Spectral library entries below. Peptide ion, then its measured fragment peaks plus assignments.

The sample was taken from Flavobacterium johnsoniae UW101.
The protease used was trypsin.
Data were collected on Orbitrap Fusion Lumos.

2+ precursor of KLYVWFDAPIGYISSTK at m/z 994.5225
159.090=33[immonium W] 183.148=44[internal PI-CO]
197.164=23 211.143=11[internal PI]
214.190=23[a2] 224.174=22[b2-H2O]
235.143=27[internal YV-CO] 242.185=16[b2]
247.143=30 248.159=26[y2]
249.159=19[internal LY-CO] 263.138=18[internal YV]
268.164=19[internal PIG] 277.153=33[internal LY]
335.191=28[y3] 377.252=14[a3]
387.237=36[b3-H2O] 388.220=14[b3-NH3]
403.232=21 405.247=31[b3]
421.206=11[internal GYIS] 422.222=78[y4]
431.227=30[internal PIGY] 449.179=16[internal WFD]
476.321=30[a4] 504.315=28[b4]
535.306=37[y5] 544.310=18[internal PIGYI]
615.348=11 631.343=14[internal PIGYIS]
662.399=16[a5] 690.392=17[b5]
698.367=11[y6] 755.389=66[y7]
965.524=100[y9] 1023.521=26[b8]
1036.559=58[y10] 1151.586=34[y11]
1298.653=41[y12] 1484.729=33[y13]
Match confidence: 0.99

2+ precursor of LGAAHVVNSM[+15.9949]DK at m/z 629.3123
129.101=13[y1-H2O] 147.112=15[y1]
171.112=21[b2] 209.102=13[internal AH]
209.139=8[internal HV-CO] 237.133=11[internal HV]
242.149=38[b3] 262.138=20[y2]
285.191=12 337.160=8[internal GAAH]
422.249=36[a5] 436.228=9
441.225=25[y8-CH4SO++] 450.244=50[b5]
473.224=46[y8++] 476.744=10[y9-CH4SO++]
496.205=14[y4] 508.743=15[y9++]
521.317=22[a6] 540.773=22[y11-CH4SO++]
544.261=9[y10++] 546.249=16[y5-CH4SO]
549.312=49[b6] 572.771=25[y11++]
588.309=9 597.314=100[parent-CH4SO++]
610.247=25[y5] 620.309=8[parent-H2O++]
620.806=8[parent-NH3++] 645.317=44[y6-CH4SO]
648.380=20[b7] 709.315=65[y6]
744.384=55[y7-CH4SO] 762.421=10[b8]
808.382=58[y7] 849.453=8[b9]
881.442=35[y8-CH4SO] 945.440=32[y8]
952.478=8[y9-CH4SO] 1047.515=8[b11-CH4SO]
Match confidence: 0.99